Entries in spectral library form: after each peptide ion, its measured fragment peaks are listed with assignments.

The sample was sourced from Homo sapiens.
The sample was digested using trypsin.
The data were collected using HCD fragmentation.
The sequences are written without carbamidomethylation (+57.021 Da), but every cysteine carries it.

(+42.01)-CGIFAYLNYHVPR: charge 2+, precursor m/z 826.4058
101.071 20
102.055 6
110.071 22 (Imm-H)
112.087 4 (Imm-R-NH3)
120.081 52 (Imm-F)
129.102 100
130.086 13
136.075 39 (Imm-Y)
141.102 7
143.117 16 (int(GI-CO))
147.112 7
155.080 4
159.091 7
169.061 37
169.097 4
169.132 4
171.112 6 (int(GI))
173.128 6
175.119 39 (y1)
183.149 20
185.093 3
185.165 5
201.123 7
203.048 31 (b1)
211.143 6
219.113 4 (int(FA))
228.134 7 (int(LN))
242.147 4
243.135 3
260.070 66 (b2)
272.171 40 (y2)
301.114 4
304.990 4
308.160 5
332.926 3
343.195 7
345.158 22 (a3)
346.174 6
371.239 6 (y3)
373.153 48 (b3)
403.195 5
410.303 4
428.316 6
446.326 7
508.296 6 (y4)
520.220 17 (b4)
591.253 13 (b5)
595.374 5
613.384 17
622.339 6
640.341 4
641.351 4
650.330 4
785.404 21 (y6)
808.404 5
812.496 26
898.485 20 (y7)
1037.533 4
1061.546 31 (y8)
1067.586 5
1124.607 13
1132.596 29 (y9)
1279.656 37 (y10)
Estimated probability: 0.98